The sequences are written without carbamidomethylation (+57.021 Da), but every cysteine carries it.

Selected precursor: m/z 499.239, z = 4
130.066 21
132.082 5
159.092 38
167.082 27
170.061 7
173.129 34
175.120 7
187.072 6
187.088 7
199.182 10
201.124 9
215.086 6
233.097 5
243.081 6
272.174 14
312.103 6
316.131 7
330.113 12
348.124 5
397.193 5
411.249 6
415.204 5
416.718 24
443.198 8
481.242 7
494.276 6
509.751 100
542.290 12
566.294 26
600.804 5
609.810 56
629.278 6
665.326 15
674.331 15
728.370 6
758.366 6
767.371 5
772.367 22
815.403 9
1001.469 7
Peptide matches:
* EMSLWESLGESWMRPR (prob. 99%)
Modifications: none | Molecular formula: C87H132N24O26S2 | Bond coverage: 10 of 15 | Protein: Epidermal growth factor receptor kinase substrate 8-like protein 2 (EPS8L2, Q9H6S3) | Species: Homo sapiens | Neutral mass: 1992.927 Da | Stretches of unproven order: E1-S3, S11-R14
Annotation: 159.092: imm(W) | 173.129: int(SL-CO) | 175.120: y1 | 187.072: int(GE) | 201.124: int(SL) | 233.097: a2 | 243.081: b2-H2O | 272.174: y2 | 316.131: int(WE) | 330.113: b3-H2O | 348.124: b3 | 411.249: y3-NH3 | 416.718: y6^2 | 443.198: b4-H2O | 481.242: y7^2 | 509.751: y8^2 | 542.290: y4-NH3 | 566.294: y9^2 | 600.804: y10-H2O^2 | 609.810: y10^2 | 629.278: b5-H2O | 665.326: y11-H2O^2 | 674.331: y11^2 | 728.370: y5-NH3 | 758.366: y12-H2O^2 | 767.371: y12^2 | 815.403: y6-NH3 | 1001.469: y8-NH3

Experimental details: Organism of origin: Homo sapiens. The peptides come from proteins digested with trypsin. Peptide fragmentation: HCD.